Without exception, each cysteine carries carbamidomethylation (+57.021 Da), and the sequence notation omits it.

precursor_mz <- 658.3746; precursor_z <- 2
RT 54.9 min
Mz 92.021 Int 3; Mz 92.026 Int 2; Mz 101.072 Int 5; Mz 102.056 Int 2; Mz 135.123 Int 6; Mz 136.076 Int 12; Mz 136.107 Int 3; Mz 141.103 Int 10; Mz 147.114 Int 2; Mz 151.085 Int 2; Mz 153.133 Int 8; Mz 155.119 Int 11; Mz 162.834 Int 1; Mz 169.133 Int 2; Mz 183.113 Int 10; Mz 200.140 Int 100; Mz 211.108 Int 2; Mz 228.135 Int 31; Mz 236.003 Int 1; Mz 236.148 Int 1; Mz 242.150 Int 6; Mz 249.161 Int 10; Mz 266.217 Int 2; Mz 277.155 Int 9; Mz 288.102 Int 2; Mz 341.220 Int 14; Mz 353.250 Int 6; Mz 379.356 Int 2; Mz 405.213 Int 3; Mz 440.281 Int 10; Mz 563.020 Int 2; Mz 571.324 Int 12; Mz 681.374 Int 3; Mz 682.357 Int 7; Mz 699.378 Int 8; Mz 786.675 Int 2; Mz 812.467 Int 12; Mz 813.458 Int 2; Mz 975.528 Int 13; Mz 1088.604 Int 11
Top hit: NILYLQMSSLK(+6)
Conf.: 0.99
Close rivals: n/a
Mods: a heavy SILAC label on K11 | Formula: C53[13C]6H100N14O17S | Matched intensity: 84% | Bond coverage: 9 of 10
Matched peaks: y1 +K(+6) (153.133) | y2 +L (266.217) | y3 +S (353.250) | y4 +S (440.281) | y5 +M (571.324) | y6 +Q (699.378) | y7 +L (812.467) | y8 +Y (975.528) | y9 +L (1088.604) | b2 +NI (228.135) | b3 +L (341.220) | y1-H2O (135.123) | y1-NH3 (136.107) | y6-H2O (681.374) | y6-NH3 (682.357) | b2-NH3 (211.108) | a2 (200.140) | int. LQ (242.150) | int. LY-CO (249.161) | int. LY (277.155) | int. YLQ (405.213) | imm Q (101.072) | imm Y (136.076)

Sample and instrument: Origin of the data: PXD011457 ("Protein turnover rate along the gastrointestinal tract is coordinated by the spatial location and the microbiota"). Species sampled: Mus musculus. The protease here was trypsin. Ions fragmented via HCD.